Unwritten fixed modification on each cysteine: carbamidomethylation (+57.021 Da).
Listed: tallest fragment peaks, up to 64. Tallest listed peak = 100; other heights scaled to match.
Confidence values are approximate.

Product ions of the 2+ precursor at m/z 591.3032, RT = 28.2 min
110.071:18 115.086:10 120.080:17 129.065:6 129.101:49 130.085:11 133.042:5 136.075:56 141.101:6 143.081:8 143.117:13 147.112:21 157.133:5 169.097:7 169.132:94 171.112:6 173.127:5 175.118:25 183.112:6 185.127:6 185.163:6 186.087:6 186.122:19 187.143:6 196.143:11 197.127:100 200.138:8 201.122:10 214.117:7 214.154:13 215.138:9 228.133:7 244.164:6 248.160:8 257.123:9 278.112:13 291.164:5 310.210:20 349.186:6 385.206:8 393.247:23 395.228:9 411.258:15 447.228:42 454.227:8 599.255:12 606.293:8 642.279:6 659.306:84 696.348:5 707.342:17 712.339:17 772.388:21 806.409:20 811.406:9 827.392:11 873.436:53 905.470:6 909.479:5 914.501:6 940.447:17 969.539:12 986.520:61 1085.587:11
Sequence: QIEVLYCTR - 90%
Modified residues: only the fixed ones; Explained intensity: 14%; Bonds covered: 5 of 8; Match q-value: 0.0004; Neutral mass: 1180.592 Da; Residues whose order the peaks leave open: Q1-I2, Y6-T8
Explained peaks:
y1 +R: 175.12
y4 +YCT: 599.26
y5 +L: 712.34
y6 +V: 811.41
y7 +E: 940.45
a2: 214.15
Imm-C(cam): 133.04
Imm-Y: 136.08
Likely interfering peptide: PVITLPDGSQR [z=2] - b2 197.13, b3 310.21, b4 411.26, y4 447.23, y6 659.31, y7 772.39, y8 873.44, y9 986.52, y10 1085.59

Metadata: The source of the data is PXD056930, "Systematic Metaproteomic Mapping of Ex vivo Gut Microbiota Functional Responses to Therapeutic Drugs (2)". Proteins were subjected to digestion with trypsin. The instrument was Orbitrap Exploris 480, and the fragmentation method was HCD.